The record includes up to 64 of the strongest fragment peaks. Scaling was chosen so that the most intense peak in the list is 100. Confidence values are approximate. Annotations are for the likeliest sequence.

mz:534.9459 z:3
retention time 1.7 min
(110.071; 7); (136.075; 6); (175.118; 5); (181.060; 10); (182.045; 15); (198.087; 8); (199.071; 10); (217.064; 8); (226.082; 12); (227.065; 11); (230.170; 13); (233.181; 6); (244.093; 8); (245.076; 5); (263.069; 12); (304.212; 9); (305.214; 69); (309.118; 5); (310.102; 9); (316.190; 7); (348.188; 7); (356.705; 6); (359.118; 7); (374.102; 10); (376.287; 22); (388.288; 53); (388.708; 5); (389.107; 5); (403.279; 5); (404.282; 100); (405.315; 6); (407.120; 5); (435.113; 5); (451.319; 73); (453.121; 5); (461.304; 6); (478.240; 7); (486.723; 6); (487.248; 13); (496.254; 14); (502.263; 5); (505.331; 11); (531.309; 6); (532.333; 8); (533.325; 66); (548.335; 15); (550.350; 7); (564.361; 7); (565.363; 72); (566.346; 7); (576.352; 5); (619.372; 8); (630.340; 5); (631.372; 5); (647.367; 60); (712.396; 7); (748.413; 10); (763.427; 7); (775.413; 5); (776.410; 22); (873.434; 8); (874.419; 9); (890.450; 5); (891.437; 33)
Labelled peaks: y1 +K[+304.2071] (451.32); y2 +N (565.36); y3 +M[+15.9949] (712.40); y3^2 (356.71); b1 +[+304.2071]-V (404.28); b2 +E (533.33); b3 +N (647.37); b4 +E (776.41); b5 +D (891.44); y2-NH3 (548.34); y3-NH3^2 (348.19); y4-CH4SO (763.43); b3-NH3 (630.34); b5-H2O (873.43); a1 (376.29); a2 (505.33); a3 (619.37); a4 (748.41); internal-EN-H2O (226.08); internal-ED-H2O (227.07); internal-EN (244.09); internal-ED (245.08); internal-DM[+15.9949] (263.07); internal-NED (359.12); whole tag (305.21)
Top hit: [+304.2071]-VENEDM[+15.9949]NK[+304.2071] [high, 99%]
Theoretical neutral mass: 1601.8216 Da
Mass error: -3.6 ppm
Bonds covered: 7 of 7
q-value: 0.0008
Species: Homo sapiens
Measured neutral mass: 1601.816 Da

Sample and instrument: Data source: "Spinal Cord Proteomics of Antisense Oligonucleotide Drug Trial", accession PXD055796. Taxonomy: Homo sapiens. Recorded for this sample: run type: fraction series; material: spinal cord tissue; extract: high-pH reversed-phase peptide fraction; fraction: 49. Proteolysis: trypsin. The mass spectrometer used was Orbitrap Astral, with HCD as the fragmentation method.